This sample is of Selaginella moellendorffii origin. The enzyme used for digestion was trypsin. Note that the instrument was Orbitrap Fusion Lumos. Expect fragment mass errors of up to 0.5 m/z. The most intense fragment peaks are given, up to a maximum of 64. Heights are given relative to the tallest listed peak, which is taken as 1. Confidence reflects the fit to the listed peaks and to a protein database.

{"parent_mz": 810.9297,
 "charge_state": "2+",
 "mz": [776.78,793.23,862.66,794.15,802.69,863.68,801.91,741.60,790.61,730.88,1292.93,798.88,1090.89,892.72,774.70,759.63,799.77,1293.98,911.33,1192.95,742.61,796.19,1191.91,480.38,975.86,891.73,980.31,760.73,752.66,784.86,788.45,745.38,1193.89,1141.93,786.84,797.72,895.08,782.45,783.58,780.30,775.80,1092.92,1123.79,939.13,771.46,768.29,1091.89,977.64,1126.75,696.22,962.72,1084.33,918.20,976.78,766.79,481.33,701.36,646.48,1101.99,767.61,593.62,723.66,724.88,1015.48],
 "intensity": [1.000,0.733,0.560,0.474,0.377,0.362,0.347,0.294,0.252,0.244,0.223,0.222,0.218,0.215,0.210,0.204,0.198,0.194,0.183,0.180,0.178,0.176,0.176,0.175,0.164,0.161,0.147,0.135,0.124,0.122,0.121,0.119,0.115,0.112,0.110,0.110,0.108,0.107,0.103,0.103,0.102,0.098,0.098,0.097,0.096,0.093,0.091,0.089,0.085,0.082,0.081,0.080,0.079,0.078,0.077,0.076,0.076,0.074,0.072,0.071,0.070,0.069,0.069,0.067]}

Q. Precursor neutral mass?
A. Evaluating 2 × (m/z − 1.00728) gives 1619.845 Da.

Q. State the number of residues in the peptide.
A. Residue count: 16.

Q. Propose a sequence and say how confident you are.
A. AGTVTTDLPTAIGEFK
Assignment confidence: near certain, 99%
Other candidates: none close

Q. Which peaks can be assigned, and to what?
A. y4 (480.38); y5 (593.62); y8 (862.66); y9 (975.86); y10 (1090.89); y11 (1191.91); y12 (1292.93); b7 (646.48); b8 (759.63); b12 (1141.93); y15-H2O^2 (766.79); b8-H2O (741.60); b12-H2O (1123.79); p-H2O^2 (801.91); y4 isotope (481.33); b8-H2O isotope (742.61); y8 isotope (863.68); y9 isotope (976.78); y10 isotope (1091.89); y12 isotope (1293.98)

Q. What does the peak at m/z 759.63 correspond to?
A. Peak at m/z 759.63, assigned b8: the first 8 residues (AGTVTTDL), charge 1+.